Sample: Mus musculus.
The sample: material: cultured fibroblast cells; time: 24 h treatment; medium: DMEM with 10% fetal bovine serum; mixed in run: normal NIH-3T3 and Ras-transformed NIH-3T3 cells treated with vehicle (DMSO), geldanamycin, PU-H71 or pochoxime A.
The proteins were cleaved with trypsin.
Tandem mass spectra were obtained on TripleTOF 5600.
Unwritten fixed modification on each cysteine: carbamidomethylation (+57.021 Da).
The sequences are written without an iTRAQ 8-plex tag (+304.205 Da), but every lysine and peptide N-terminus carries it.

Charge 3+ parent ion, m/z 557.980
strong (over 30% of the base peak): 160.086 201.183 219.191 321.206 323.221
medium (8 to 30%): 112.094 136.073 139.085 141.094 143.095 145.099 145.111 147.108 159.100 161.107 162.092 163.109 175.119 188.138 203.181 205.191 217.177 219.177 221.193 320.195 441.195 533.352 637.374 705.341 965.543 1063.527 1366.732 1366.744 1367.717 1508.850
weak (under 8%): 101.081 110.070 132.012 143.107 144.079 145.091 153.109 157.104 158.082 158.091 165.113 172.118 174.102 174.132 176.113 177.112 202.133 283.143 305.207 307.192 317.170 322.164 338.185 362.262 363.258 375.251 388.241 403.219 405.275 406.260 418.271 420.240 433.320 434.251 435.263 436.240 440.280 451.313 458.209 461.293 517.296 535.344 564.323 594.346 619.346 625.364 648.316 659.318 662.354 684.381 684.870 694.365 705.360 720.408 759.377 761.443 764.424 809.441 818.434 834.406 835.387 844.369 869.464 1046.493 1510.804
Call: TKEGYFYR [0.90]
Mods: only the fixed ones | Calculated monoisotopic mass: 1670.9242 Da | Explained intensity: 7% | Cleavages seen: 6 of 7 | Species: Mus musculus | Residues whose order the peaks leave open: K2-E3
Peak labels: 136.07: imm(Y); 158.09: y1-NH3; 175.12: y1; 338.19: y2; 406.26: b1; 594.35: b5++; 648.32: y4; 705.34: y5